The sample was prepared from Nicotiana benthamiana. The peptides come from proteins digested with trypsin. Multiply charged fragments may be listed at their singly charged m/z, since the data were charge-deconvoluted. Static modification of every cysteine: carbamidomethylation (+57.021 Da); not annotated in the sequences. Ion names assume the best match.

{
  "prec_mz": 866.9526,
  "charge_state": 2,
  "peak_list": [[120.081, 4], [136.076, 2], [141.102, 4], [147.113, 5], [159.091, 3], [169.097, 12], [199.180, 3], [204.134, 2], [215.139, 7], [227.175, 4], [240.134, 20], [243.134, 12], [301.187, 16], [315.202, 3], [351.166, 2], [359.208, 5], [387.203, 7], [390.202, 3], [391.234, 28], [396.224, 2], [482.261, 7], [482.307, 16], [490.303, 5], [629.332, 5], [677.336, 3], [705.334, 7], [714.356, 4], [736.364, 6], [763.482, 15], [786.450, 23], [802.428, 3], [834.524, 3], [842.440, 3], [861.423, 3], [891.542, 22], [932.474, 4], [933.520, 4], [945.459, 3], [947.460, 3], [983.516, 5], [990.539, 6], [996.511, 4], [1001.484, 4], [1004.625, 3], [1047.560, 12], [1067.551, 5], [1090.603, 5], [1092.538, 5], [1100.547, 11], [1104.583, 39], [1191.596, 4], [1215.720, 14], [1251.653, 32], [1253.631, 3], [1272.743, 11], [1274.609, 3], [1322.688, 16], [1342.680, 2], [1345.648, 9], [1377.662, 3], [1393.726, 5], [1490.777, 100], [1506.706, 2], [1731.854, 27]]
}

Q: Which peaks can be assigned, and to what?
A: 147.113 = y1 +K; 391.234 = y3 +PF; 490.303 = y4 +V; 786.450 = y7 +PAQ; 933.520 = y8 +F; 990.539 = y9 +G; 1047.560 = y10 +G; 1104.583 = y11 +G; 1251.653 = y12 +F; 1322.688 = y13 +A; 1393.726 = y14 +A; 1490.777 = y15 +P; 243.134 = b2 +LE; 482.261 = b5 +PAA; 629.332 = b6 +F; 947.460 = b10; 1342.680 = b14; 215.139 = a2; 141.102 = int. PA-CO; 169.097 = int. PA; 240.134 = int. PAA; 387.203 = int. PAAF; 396.224 = int. PAQV; 120.081 = F immonium

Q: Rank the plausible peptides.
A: LEPAAFGGGFPAQVPFK, near certain

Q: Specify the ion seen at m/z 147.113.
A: Assignment for m/z 147.113: y1, i.e. the last residue (K), charge 1+.

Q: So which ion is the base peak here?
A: m/z 1490.777 is due to y15, that is, the last 15 residues (PAAFGGGFPAQVPFK), charge 1+.